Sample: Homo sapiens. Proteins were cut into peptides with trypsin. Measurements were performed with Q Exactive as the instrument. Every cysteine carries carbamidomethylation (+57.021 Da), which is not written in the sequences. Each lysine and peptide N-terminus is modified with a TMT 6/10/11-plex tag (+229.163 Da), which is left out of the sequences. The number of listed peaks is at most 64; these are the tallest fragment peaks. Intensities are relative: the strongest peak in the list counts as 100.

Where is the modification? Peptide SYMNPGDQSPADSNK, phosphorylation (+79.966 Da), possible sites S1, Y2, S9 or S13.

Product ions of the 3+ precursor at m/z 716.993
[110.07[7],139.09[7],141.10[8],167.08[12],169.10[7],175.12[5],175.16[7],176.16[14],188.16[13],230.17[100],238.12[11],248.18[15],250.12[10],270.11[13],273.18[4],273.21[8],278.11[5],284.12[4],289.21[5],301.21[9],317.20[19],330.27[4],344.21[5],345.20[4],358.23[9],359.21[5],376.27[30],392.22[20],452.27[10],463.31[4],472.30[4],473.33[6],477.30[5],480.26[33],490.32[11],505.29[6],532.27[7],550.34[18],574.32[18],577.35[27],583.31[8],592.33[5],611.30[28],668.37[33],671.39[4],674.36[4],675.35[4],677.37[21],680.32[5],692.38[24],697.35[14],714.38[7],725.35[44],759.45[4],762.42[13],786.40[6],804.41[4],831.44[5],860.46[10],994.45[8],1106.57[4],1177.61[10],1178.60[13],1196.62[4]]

A fit to y3 at 577.35, y4 at 692.38 and y6 at 860.46 is obtained with S9 and not with S13. Agreement with b2 at 480.26, b3 at 611.30 and b4 at 725.35 is found for S9 but not for Y2. Take b2 at 480.26, b3 at 611.30 and b4 at 725.35: this evidence fits S9 and not S1. With the modification at S9, the peptide reads SYMNPGDQS[Phospho]PADSNK.

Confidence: 99%
Peak annotations: 376.27: y1; 490.32: y2; 577.35: y3; 692.38: y4; 860.46: y6; 317.20: b1; 480.26: b2; 611.30: b3; 725.35: b4; 994.45: b7; 674.36: y4-H2O; 675.35: y4-NH3; 289.21: a1; 452.27: a2; 583.31: a3; 697.35: a4; 270.11: PGD internal; 284.12: PAD internal; 230.17: whole tag